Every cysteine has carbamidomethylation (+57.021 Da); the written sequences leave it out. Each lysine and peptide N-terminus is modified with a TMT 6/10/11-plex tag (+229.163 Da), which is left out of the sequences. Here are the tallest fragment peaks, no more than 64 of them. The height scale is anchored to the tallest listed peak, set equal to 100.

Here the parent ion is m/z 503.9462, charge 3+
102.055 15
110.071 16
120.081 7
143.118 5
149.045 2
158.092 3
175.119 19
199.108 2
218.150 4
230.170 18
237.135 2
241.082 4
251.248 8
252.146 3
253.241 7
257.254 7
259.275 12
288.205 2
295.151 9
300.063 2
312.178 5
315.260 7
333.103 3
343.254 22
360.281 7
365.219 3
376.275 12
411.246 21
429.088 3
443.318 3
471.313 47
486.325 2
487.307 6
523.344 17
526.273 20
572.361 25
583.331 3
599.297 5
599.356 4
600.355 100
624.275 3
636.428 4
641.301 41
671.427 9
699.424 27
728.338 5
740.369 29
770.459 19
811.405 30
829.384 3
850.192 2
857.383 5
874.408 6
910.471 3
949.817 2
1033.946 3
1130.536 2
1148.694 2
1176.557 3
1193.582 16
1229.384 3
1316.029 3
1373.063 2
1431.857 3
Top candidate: IQEVAVDDVHR
ID confidence: 0.99
Mods: only the fixed ones; Theoretical neutral mass: 1508.8150 Da; Mass error: +1.2 ppm; Explained intensity: 72%; Backbone bonds with an ion: 10 of 10; Stretches of unproven order: none
Assigned peaks:
mz,ion
600.355,b3
471.313,b2
641.301,y5
811.405,y7
740.369,y6
699.424,b4
572.361,a3
343.254,b1
411.246,y3
526.273,y4
175.119,y1
770.459,b5
230.170,cleaved tag
110.071,Imm-H
102.055,Imm-E
295.151,y2-17
671.427,a4
315.260,a1
312.178,y2
624.275,y5-17
583.331,b3-17
443.318,a2
158.092,y1-17
910.471,y8
237.135,internal-VH

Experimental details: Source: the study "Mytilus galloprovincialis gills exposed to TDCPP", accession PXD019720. The analysed material came from Mytilus galloprovincialis. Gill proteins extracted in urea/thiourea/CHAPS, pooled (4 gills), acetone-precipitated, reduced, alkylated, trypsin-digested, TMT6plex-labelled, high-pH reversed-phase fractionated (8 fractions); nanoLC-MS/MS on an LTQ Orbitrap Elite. Experimental condition: run type: fraction series; material: gills; mixed conditions: control, solvent control (acetone) and TDCPP 10 µg/L at 7 and 28 days; extract: high pH reversed-phase peptide fraction; fraction: fraction 1. The digest was prepared with trypsin. Acquired on LTQ Orbitrap Elite.